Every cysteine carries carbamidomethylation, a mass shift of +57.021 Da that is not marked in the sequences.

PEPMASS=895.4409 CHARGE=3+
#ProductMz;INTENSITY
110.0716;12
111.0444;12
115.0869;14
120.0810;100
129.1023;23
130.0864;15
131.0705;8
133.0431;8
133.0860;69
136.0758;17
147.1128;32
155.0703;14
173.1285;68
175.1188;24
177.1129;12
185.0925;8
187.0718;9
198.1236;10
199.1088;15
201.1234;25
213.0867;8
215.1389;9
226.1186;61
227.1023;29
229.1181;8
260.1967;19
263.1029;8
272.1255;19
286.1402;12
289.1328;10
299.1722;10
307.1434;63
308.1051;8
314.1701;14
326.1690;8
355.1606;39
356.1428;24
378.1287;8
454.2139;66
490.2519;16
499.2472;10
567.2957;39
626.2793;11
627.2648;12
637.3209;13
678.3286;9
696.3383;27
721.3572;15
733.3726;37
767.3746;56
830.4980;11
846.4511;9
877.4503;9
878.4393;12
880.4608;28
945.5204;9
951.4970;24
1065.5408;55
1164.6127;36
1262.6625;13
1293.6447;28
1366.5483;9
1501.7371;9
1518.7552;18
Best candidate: HYSN(+0.98)GYAEGDTLGFLIVLPESATTK 45%
Observed mass: 2683.301 Da
Ions assigned: 147.1128: y(1)+, 733.3726: y(7)+, 846.4511: y(8)+, 945.5204: y(9)+, 1366.5483: b(13)+, 129.1023: y(1)-H2O+, 130.0864: y(1)-NH3+, 490.2519: y(5)-NH3+, 110.0716: imm. H, 120.0810: imm. F, 136.0758: imm. Y

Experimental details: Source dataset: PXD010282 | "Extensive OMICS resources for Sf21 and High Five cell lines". The study's record names Spodoptera frugiperda and Trichoplusia ni. The sample: strain: Sf21; material: cells; extract: tryptic peptides, high pH reversed-phase prefractionated; method: MaxQuant Andromeda peak list, HCD FTMS. Enzyme used for proteolysis: trypsin. Fragment peaks have been charge-reduced to 1+ wherever their charge could be determined.